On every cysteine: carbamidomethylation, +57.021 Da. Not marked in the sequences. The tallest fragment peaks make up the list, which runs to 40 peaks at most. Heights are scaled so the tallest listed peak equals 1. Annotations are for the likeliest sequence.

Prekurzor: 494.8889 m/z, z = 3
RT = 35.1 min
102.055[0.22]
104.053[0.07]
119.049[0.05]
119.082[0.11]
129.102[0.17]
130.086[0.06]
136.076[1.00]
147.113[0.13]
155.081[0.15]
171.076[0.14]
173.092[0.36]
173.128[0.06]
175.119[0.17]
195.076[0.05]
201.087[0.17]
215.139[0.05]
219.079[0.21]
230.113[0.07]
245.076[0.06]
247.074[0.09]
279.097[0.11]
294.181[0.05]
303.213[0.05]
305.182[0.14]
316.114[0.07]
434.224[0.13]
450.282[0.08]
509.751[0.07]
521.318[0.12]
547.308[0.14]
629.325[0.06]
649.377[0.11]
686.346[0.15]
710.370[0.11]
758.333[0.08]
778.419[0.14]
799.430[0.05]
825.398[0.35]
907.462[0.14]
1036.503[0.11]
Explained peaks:
mz,ion
102.055,immonium E
104.053,immonium M
173.092,a2
175.119,y1
201.087,b2
303.213,y2
316.114,b3
450.282,y3
509.751,y8-H2O²⁺
521.318,y4
649.377,y5
778.419,y6
907.462,y7
1036.503,y8
Ranking:
  AEDMEEEQAFKR [99%]
Modifications: none; Elemental formula: C61H95N17O24S; Calculated mass: 1481.6457 Da; Intensity explained: 33%; Source protein: Heterogeneous nuclear ribonucleoprotein K (HNRNPK, P61978); Residues: 24-35; Species: Homo sapiens; Precursor neutral mass: 1481.645 Da; Cleavage: one end was not made by the enzyme; Residues the ladder does not order: A1-E2

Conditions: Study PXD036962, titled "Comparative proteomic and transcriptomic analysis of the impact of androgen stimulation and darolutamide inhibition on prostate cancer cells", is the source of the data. Source species: Homo sapiens. The sample: strain: VCaP; material: prostate cancer cell line. Proteolysis was carried out with trypsin. Recorded with HCD fragmentation (instrument: Q Exactive Plus).